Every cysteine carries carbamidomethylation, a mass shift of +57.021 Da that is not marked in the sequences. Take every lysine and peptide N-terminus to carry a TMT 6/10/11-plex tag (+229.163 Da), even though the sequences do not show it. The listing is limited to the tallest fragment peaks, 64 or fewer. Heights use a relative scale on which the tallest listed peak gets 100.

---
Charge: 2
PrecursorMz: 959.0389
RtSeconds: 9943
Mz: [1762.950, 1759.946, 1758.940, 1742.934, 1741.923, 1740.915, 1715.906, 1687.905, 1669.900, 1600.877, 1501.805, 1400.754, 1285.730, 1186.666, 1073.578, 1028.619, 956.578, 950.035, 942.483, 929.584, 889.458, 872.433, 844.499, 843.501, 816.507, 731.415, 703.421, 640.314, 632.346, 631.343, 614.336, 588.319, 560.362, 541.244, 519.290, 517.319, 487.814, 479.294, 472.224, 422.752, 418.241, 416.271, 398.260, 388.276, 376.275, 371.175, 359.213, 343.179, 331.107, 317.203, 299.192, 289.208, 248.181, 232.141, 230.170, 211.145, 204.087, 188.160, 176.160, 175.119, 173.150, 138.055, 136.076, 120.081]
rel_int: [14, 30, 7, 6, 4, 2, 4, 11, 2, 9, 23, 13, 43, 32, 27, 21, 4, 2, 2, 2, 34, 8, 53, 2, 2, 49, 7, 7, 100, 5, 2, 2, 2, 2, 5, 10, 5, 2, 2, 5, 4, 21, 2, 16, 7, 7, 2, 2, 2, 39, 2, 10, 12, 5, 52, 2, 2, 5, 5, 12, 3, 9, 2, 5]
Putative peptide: SVTDVIIAPLCTSVGR, 0.99
Mods: only the fixed ones | Formula: C80[13C]4H146N21[15N]O26S | Theoretical neutral mass: 1916.0604 Da | Error: +1.5 ppm | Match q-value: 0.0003 | Species: Homo sapiens | Measured neutral mass: 1916.063 Da
Peak assignments:
- 175.12: y_1
- 211.15: internal PL
- 230.17: tag ion
- 232.14: y_2
- 289.21: a_1
- 317.20: b_1
- 371.18: internal PLC
- 388.28: a_2
- 398.26: b_2-18
- 416.27: b_2
- 418.24: y_4
- 472.22: internal PLCT
- 517.32: b_3
- 519.29: y_5
- 614.34: b_4-18
- 632.35: b_4
- 703.42: a_5
- 731.42: b_5
- 816.51: a_6
- 844.50: b_6
- 872.43: y_8-17
- 889.46: y_8
- 942.48: y_9-18
- 950.04: precursor-18^2
- 1028.62: b_8
- 1073.58: y_10
- 1186.67: y_11
- 1285.73: y_12
- 1400.75: y_13
- 1501.81: y_14
- 1600.88: y_15

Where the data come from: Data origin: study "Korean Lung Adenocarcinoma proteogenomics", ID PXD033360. The sample was sourced from Homo sapiens. Experimental condition: material: lung tissue; clinical group: never-smoker lung adenocarcinoma without EGFR or ALK alteration; extract: tryptic peptides, high-pH reversed-phase fraction, global proteome; fraction: 18. The peptides come from proteins digested with trypsin. The instrument was Q Exactive, and the fragmentation method was HCD.